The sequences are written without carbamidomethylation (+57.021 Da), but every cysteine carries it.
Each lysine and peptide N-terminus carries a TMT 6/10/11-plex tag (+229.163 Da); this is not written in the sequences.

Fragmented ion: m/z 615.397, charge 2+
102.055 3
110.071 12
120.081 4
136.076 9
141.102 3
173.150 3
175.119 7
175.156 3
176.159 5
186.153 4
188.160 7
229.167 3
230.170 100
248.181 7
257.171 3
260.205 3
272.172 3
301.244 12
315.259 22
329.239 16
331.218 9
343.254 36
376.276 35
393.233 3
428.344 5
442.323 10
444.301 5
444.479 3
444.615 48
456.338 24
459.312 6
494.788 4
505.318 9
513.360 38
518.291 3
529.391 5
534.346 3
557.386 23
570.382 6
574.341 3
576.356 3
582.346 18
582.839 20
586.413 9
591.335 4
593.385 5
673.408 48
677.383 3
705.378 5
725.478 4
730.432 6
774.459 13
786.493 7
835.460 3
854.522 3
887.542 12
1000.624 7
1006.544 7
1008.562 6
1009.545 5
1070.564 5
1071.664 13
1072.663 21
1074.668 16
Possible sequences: {"LLTPAEK": "99%"}
Molecular formula: C51[13C]8H102N10[15N]2O15 | Monoisotopic mass: 1228.7797 Da | Matched intensity: 46% | Bonds covered: 6 of 6 | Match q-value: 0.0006 | Taxon: Rattus norvegicus | Neutral mass: 1228.779 Da | Stretches of unproven order: none
Marked peaks: 102.055 [imm E]; 230.170 [intact tag]; 315.259 [a1]; 343.254 [b1]; 376.276 [y1]; 428.344 [a2]; 456.338 [b2]; 505.318 [y2]; 529.391 [a3]; 557.386 [b3]; 576.356 [y3]; 673.408 [y4]; 725.478 [b5]; 774.459 [y5]; 854.522 [b6]; 887.542 [y6]

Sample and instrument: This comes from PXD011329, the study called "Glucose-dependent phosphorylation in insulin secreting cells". Sample from Rattus norvegicus. Sample details: strain: INS-1E; material: cell lysate; medium: Krebs-Ringer bicarbonate HEPES buffer; multiplexed conditions: high glucose 16.7 mM and low glucose 2.5 mM at 5, 30 and 60 min. Digest: trypsin. Instrument for these spectra: LTQ Orbitrap Elite.